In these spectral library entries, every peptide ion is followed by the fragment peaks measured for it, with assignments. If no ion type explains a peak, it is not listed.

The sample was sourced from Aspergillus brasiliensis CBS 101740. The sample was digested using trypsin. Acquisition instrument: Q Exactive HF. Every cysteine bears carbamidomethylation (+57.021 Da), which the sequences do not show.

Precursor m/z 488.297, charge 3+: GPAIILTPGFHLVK
110.071/0.11 [H immonium]
120.081/0.25 [F immonium]
127.086/0.84 [a2]
129.102/0.24 [y1-18]
130.086/0.17 [y1-17]
141.103/0.10 [int(PA-28)]
147.112/0.29 [y1]
155.081/1.00 [b2]
157.133/0.26 [int(AI-28)]
169.097/0.12 [int(PA)]
185.128/0.27 [int(AI)]
198.124/0.10 [a3]
199.181/0.54 [int(II-28)]
215.138/0.15 [int(LT)]
226.118/0.87 [b3]
227.175/0.49 [int(II)]
251.152/0.16 [int(HL)]
311.206/0.37 [a4]
339.202/0.22 [b4]
399.234/0.73 [y7^2+]
424.294/0.17 [a5]
439.209/0.23 [int(PGFH)]
452.284/0.19 [b5]
496.327/0.16 [y4]
552.290/0.45 [int(PGFHL)]
651.360/0.35 [int(PGFHLV)]
700.414/0.33 [y6]
797.466/0.81 [y7]
898.508/0.21 [y8]
1011.598/0.11 [y9]
Match confidence: very strong

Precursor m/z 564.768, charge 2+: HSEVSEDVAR
102.056/0.07 [E immonium]
110.072/1.00 [H immonium]
175.119/0.17 [y1]
225.097/0.28 [b2]
345.224/0.09 [y3]
555.762/0.22 [precursor-18^2+]
676.331/0.09 [y6]
775.388/0.17 [y7]
904.438/0.18 [y8]
991.471/0.39 [y9]
Match confidence: very strong